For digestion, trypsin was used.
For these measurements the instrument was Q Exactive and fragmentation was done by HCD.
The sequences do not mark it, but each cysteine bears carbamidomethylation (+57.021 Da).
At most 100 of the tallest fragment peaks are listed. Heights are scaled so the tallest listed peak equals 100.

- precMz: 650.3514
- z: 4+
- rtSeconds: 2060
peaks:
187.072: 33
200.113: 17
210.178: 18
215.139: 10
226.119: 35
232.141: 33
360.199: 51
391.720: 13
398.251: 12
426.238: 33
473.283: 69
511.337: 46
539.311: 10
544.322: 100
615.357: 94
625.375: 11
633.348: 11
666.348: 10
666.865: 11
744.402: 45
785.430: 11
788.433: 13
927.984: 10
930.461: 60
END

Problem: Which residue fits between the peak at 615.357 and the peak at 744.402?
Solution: With a residue mass of 129.043, glutamate (E) matches the gap of 129.045.

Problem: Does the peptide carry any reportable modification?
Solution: Yes, record carbamylation on the N-terminus.

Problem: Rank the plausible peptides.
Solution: [Carbamyl]-RVVINKDTTTIIDGVGEEAAIQGR
ID confidence: probable, 85%

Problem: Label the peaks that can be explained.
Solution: 544.32 -> y5, 615.36 -> y6, 473.28 -> y4, 930.46 -> y9, 360.20 -> y3, 511.34 -> b4, 744.40 -> y7, 187.07 -> GE internal, 426.24 -> b7-NH3(2+), 232.14 -> y2, 200.11 -> b1, 398.25 -> b3, 785.43 -> b14(2+), 625.38 -> b5, 215.14 -> TI internal, 927.98 -> b17(2+)